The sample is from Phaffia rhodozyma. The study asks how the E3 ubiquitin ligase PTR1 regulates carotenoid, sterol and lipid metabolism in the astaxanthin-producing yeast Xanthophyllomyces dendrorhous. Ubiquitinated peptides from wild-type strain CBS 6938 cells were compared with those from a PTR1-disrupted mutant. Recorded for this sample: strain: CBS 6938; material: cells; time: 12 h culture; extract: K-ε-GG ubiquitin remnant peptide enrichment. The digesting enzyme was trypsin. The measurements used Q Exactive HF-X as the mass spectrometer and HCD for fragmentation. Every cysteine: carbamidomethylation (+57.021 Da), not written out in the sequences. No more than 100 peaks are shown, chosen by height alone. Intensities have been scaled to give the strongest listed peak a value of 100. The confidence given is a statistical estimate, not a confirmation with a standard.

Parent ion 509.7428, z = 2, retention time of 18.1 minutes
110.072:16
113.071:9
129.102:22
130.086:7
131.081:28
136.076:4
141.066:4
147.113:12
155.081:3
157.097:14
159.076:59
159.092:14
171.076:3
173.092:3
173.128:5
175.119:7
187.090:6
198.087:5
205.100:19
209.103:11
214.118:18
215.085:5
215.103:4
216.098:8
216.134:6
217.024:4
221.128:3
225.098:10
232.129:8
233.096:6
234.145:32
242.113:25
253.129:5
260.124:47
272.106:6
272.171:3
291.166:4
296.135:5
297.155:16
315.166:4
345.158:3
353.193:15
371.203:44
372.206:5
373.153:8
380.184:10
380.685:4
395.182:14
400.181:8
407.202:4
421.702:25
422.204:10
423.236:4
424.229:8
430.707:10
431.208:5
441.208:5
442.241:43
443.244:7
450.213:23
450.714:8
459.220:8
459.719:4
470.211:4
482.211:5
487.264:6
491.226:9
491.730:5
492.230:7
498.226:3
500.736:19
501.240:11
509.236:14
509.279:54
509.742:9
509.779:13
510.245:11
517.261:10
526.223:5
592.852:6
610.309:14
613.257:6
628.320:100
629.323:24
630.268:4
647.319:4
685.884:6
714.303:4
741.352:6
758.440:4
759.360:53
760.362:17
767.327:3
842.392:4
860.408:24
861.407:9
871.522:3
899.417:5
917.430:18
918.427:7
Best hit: TGTMWAHSK [almost certain, 99%]
Mods: none | Molecular formula: C44H67N13O13S | Calculated monoisotopic mass: 1017.4702 Da | Matched intensity: 75% | Backbone bonds with an ion: 8 of 8 | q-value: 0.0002 | Taxon: Phaffia rhodozyma | Order not fixed by the main ion series: none
Assigned peaks: 110.072 immonium H | 129.102 y1-H2O | 130.086 y1-NH3 | 131.081 a2 | 141.066 b2-H2O | 147.113 y1 | 159.076 b2 | 159.092 immonium W | 205.100 int TM-CO | 209.103 int AH | 215.085 int TM-H2O | 216.134 y2-H2O | 225.098 int HS | 232.129 a3 | 233.096 int TM | 234.145 y2 | 242.113 b3-H2O | 260.124 b3 | 296.135 int AHS | 353.193 y3-H2O | 371.203 y3 | 372.206 y3 isotope | 373.153 b4-H2O | 380.184 y6++ | 380.685 y6++ isotope | 395.182 int WAH | 421.702 y7-H2O++ | 422.204 y7-H2O++ isotope | 424.229 y4-H2O | 430.707 y7++ | 431.208 y7++ isotope | 442.241 y4 | 443.244 y4 isotope | 450.213 y8-H2O++ | 450.714 y8-H2O++ isotope | 459.220 y8++ | 459.719 y8++ isotope | 482.211 int WAHS | 500.736 parent-H2O++ | 501.240 parent-H2O++ isotope | 509.742 parent++ | 510.245 parent++ isotope | 526.223 int MWAH | 610.309 y5-H2O | 628.320 y5 | 629.323 y5 isotope | 630.268 b6-H2O | 741.352 y6-H2O | 759.360 y6 | 760.362 y6 isotope | 767.327 b7-H2O | 842.392 y7-H2O | 860.408 y7 | 861.407 y7 isotope | 899.417 y8-H2O | 917.430 y8 | 918.427 y8 isotope